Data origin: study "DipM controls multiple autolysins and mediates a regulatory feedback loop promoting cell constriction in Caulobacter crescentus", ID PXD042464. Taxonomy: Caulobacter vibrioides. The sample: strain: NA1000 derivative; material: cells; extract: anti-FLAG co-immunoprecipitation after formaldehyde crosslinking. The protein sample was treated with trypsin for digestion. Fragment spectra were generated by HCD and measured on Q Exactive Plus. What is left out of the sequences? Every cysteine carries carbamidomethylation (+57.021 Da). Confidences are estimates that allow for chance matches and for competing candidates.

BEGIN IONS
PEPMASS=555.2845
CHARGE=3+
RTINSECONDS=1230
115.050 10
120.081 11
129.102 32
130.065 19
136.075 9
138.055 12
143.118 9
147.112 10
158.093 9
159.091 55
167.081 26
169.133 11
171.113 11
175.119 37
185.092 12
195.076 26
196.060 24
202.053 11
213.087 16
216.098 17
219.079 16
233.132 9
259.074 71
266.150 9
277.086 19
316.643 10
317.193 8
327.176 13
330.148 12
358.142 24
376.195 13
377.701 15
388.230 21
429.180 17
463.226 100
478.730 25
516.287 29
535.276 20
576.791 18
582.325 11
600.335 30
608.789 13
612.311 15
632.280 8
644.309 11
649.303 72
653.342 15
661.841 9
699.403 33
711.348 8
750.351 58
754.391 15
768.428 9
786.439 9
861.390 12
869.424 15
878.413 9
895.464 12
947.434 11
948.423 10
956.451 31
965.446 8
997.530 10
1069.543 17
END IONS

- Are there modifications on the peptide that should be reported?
  No, nothing to report.

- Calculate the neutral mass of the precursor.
  Result 1662.832 Da; calc: (m/z − 1.00728) × 3.

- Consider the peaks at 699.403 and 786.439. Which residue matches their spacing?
  Observed 87.036, residue mass 87.032, matched to serine (S).

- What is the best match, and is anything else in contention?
  * KALETGVSQTWSNSR | firm, 99%

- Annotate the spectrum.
  175.119 y1 | 376.195 y3 | 463.226 y4 | 649.303 y5 | 750.351 y6 | 878.413 y7 | 965.446 y8 | 600.335 b6 | 699.403 b7 | 786.439 b8 | 158.093 y1-NH3 | 632.280 y5-NH3 | 316.643 y5-NH3++ | 861.390 y7-NH3 | 947.434 y8-H2O | 948.423 y8-NH3 | 582.325 b6-H2O | 768.428 b8-H2O | 997.530 b10-H2O | 216.098 int SQ | 159.091 immonium W
Probable second peptide in the scan: EM(+15.99)VAM(+15.99)LSDTHQAAAR (3+), giving 277.086 b2 | 317.193 y3 | 388.230 y4 | 516.287 y5 | 754.391 y7 | 869.424 y8 | 956.451 y9 | 1069.543 y10